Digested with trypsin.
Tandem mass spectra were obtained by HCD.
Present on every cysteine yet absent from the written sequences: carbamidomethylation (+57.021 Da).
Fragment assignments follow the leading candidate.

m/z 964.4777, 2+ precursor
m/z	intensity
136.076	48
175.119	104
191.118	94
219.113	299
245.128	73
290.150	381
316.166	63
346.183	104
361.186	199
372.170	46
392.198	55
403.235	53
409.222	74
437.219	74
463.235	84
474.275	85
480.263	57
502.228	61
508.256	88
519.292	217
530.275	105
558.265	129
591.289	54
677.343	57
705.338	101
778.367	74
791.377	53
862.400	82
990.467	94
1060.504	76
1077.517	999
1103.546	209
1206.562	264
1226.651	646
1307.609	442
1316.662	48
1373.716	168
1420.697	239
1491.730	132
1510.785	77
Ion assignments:
  175.119 y(1)
  191.118 a(2)
  219.113 b(2)
  290.150 b(3)
  361.186 int(AAFA)
  403.235 int(AFAL)
  409.222 a(4)
  437.219 b(4)
  480.263 a(5)
  508.256 b(5)
  519.292 y(5)
  778.367 y(8)
  1077.517 y(11)
  1206.562 y(12)
  1307.609 y(13)
  1420.697 y(14)
  1491.730 y(15)
ID: FAAFALTEPTTGSDASSVR - 99%
Formula: C84H130N22O30
Calculated monoisotopic mass: 1926.9323 Da
Precursor error: +4.4 ppm
Bond coverage: 10 of 18
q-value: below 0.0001
Precursor neutral mass: 1926.941 Da
Order taken from the database: F1-A2, P9-T11, G12-D14, A15-V18